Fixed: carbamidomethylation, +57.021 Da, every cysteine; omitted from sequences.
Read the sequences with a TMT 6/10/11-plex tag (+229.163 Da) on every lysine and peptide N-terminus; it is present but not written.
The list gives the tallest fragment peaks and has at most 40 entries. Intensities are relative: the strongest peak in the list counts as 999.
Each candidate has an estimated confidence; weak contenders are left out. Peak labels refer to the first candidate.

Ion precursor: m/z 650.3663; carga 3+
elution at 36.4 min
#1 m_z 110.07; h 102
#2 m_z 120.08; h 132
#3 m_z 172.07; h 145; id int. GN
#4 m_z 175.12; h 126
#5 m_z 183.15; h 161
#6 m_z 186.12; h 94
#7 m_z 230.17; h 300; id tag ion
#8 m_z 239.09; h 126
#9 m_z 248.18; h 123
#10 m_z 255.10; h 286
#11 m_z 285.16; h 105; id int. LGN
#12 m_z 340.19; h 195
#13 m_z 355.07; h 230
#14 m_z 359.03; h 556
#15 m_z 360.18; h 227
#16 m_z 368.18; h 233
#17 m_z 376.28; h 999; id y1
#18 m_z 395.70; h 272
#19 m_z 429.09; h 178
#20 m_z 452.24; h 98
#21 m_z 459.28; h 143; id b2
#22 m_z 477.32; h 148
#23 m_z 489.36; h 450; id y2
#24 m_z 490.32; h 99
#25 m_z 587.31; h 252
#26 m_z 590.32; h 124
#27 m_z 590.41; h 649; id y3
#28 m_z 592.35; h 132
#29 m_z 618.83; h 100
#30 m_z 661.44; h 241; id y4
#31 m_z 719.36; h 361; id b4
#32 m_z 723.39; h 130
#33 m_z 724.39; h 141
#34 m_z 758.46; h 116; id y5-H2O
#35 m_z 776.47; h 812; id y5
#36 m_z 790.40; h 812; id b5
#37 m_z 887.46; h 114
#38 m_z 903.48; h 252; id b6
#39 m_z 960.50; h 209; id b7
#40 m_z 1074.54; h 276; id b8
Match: TQMEALGNVN[+0.9840]ATIK - high, 99%
Elemental formula: C78[13C]8H147N19[15N]2O27S
Calculated mass: 1948.0705 Da
Share of listed intensity explained: 57%
Bond coverage: 11 of 13
Protein match: Type I-C CRISPR-associated protein Cas8c/Csd1 (cas8c, A0ABX6NI11)
Location: 518-531
Neutral mass: 1948.077 Da

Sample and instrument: Species of origin: Oceanidesulfovibrio marinus. Sample conditions: run type: fraction series; strain: CS1; material: cells. Proteins were digested with trypsin. Run on Q Exactive Plus, fragmented with HCD.